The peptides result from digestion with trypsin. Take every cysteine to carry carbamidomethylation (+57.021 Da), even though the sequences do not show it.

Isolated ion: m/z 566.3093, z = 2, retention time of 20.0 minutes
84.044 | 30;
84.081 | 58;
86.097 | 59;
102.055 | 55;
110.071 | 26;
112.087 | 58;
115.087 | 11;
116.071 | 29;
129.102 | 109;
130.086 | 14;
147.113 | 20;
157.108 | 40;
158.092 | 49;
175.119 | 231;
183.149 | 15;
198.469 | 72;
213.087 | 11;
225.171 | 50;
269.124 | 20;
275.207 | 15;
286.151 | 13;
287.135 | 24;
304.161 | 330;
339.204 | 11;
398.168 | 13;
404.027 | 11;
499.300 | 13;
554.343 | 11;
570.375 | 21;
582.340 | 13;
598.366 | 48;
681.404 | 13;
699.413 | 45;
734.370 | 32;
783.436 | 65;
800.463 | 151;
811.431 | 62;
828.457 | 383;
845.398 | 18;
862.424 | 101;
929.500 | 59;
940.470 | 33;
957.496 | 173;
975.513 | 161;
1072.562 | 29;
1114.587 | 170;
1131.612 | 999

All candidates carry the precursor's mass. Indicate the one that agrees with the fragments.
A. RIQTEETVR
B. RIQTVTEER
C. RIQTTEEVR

Candidate B.

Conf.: 0.99
Marked peaks: 1131.612 = precursor, 828.457 = b7, 304.161 = y2, 175.119 = y1, 957.496 = b8, 975.513 = y8, 800.463 = a7, 862.424 = y7, 811.431 = b7-NH3, 86.097 = immonium L/I, 929.500 = a8, 112.087 = immonium R-NH3, 102.055 = immonium E, 158.092 = y1-NH3, 598.366 = b5, 699.413 = b6, 157.108 = y1-H2O, 940.470 = b8-NH3, 734.370 = y6, 84.044 = immonium E-H2O, 287.135 = y2-NH3, 570.375 = a5, 845.398 = y7-NH3, 286.151 = y2-H2O, 499.300 = b4, 681.404 = b6-H2O